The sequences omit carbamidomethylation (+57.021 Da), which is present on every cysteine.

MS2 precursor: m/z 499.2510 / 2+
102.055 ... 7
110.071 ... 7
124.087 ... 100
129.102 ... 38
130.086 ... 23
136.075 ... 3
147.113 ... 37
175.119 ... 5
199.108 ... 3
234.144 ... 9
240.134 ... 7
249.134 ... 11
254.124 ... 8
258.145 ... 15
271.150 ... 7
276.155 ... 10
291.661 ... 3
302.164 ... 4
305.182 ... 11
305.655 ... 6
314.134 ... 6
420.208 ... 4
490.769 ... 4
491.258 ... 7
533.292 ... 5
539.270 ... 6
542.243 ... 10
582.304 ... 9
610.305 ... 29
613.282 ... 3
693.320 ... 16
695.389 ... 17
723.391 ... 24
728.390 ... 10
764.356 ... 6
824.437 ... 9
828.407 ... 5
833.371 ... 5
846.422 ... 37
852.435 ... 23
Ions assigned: no assignments
Shortlist: not identified
Observed mass: 996.487 Da

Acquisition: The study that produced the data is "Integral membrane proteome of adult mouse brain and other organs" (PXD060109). The sample was prepared from Mus musculus. Sample conditions: genotype: wild type; material: heart; extract: integral membrane fraction (carbonate-extracted); time: adult. The digesting enzyme was trypsin.